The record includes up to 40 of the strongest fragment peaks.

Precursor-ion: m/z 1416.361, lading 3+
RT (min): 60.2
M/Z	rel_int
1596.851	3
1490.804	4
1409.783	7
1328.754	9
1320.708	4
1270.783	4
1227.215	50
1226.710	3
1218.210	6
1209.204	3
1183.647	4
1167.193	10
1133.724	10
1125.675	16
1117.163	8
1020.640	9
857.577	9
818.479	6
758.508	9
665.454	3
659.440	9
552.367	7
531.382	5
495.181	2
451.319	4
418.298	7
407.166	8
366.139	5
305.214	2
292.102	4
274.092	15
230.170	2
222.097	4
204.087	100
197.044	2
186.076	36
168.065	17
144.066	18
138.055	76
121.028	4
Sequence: [TMTpro]-LLQVVYLHSNN[Glycan:HexNAc6Hex3NeuAc1]ITK[TMTpro] with an M+1 precursor
Confidence in the match: probable
Modified residues: a TMTpro tag on the N-terminus, an N-glycan of composition HexNAc6Hex3NeuAc1 on N11 and a TMTpro tag on K14; Calculated mass: 4245.0694 Da; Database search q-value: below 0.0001; Source protein: Biglycan (BGN, P21810); Protein positions: 301-314; Observed mass: 4246.061 Da (M+1 peak); Residues the ladder does not order: S9-N11
Peak identities: 138.06: ox HexNAc fragment, 144.07: ox HexNAc fragment, 168.07: ox HexNAc-2H2O, 186.08: ox HexNAc-H2O, 204.09: ox HexNAc, 274.09: ox NeuAc-H2O, 292.10: ox NeuAc, 305.21: tag ion, 366.14: ox HexHexNAc, 418.30: b1, 451.32: y1, 531.38: b2, 552.37: y2, 659.44: b3, 665.45: y3, 758.51: b4, 818.48: Y1^3+, 857.58: b5, 1020.64: b6, 1125.68: Y0^2+, 1133.72: b7, 1227.22: Y1^2+, 1270.78: b8, 1328.75: Y2^2+, 1409.78: Y3^2+, 1490.80: Y4^2+

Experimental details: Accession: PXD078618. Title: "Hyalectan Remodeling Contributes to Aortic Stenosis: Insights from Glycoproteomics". In terms of species, the sample is from Homo sapiens. Experimental condition: material: aortic valve leaflet; extract: guanidine HCl extract, glycopeptide enriched (HILIC-Z); multiplexed groups: control valve, noncalcified and calcified regions of diseased valve, pooled reference. Protease used: trypsin. The peptide ions were fragmented by HCD; the mass spectrometer was Orbitrap Ascend.